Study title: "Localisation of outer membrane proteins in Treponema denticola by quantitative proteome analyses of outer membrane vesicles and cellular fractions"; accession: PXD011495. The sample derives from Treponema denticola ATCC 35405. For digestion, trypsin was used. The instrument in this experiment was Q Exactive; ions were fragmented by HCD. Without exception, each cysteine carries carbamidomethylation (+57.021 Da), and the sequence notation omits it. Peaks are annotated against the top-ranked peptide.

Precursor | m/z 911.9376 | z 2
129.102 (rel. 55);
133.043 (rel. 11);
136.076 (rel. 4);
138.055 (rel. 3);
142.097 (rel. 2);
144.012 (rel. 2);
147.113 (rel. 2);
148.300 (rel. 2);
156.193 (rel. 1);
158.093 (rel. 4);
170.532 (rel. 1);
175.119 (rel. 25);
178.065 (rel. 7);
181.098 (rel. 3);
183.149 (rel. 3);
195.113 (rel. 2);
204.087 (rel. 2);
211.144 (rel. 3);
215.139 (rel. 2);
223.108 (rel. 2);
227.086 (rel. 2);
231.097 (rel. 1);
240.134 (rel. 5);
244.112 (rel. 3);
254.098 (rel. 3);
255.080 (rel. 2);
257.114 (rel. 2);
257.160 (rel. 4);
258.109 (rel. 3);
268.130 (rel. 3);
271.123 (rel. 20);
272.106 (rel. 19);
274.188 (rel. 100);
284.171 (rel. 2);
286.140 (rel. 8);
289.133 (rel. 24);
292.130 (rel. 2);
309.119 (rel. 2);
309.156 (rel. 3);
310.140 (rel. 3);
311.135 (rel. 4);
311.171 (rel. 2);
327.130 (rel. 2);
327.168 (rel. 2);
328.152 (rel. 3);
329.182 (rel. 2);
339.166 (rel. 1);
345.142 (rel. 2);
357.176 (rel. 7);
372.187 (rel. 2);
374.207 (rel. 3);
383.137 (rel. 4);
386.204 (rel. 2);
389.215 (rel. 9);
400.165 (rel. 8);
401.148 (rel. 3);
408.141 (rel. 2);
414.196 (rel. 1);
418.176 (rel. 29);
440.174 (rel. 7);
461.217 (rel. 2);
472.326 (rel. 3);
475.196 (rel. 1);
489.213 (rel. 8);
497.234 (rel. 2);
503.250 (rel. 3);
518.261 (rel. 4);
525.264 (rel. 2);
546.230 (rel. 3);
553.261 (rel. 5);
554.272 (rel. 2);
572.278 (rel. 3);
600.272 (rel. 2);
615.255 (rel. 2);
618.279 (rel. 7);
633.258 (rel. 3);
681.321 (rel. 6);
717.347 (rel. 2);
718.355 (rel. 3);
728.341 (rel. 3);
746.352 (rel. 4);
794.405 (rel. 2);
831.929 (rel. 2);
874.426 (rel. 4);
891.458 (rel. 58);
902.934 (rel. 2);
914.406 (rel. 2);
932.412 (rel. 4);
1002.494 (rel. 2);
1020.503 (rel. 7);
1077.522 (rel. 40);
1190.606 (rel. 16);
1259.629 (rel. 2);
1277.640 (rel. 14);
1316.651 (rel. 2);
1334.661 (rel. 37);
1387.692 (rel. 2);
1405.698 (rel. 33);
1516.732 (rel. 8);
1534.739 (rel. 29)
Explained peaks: 175.119 (y(1) +R), 274.188 (y(2) +V), 389.215 (y(3) +D), 518.261 (y(4) +E), 681.321 (y(5) +Y), 794.405 (y(6) +L), 891.458 (y(7) +P), 1020.503 (y(8) +E), 1077.522 (y(9) +G), 1190.606 (y(10) +L), 1277.640 (y(11) +S), 1334.661 (y(12) +G), 1405.698 (y(13) +A), 1534.739 (y(14) +E), 831.929 (y(15)++ +K), 289.133 (b(2) +CK), 418.176 (b(3) +E), 489.213 (b(4) +A), 546.230 (b(5) +G), 746.352 (b(7) +SL), 932.412 (b(9) +GE), 158.093 (y(1)-NH3), 257.160 (y(2)-NH3), 372.187 (y(3)-NH3), 874.426 (y(7)-NH3), 1002.494 (y(8)-H2O), 1259.629 (y(11)-H2O), 1316.651 (y(12)-H2O), 1387.692 (y(13)-H2O), 1516.732 (y(14)-H2O), 271.123 (b(2)-H2O), 272.106 (b(2)-NH3), 400.165 (b(3)-H2O), 401.148 (b(3)-NH3), 615.255 (b(6)-H2O), 728.341 (b(7)-H2O), 914.406 (b(9)-H2O), 133.043 (a(1)), 461.217 (a(4)), 718.355 (a(7)), 902.934 (prec-H2O++), 183.149 (int. PL-CO), 211.144 (int. PL), 258.109 (int. EAG), 311.171 (int. KEA-H2O), 329.182 (int. KEA), 345.142 (int. EAGS), 374.207 (int. PLY), 386.204 (int. KEAG), 408.141 (int. YED), 503.250 (int. EPLY), 618.279 (int. PLYED), 717.347 (int. PLYEDV), 136.076 (Y immonium)
Top hit: CKEAGSLGEPLYEDVR (secure, 99%)
Mods: only the fixed ones
Precursor error: +2.2 ppm
Organism: Treponema denticola
Neutral mass: 1821.861 Da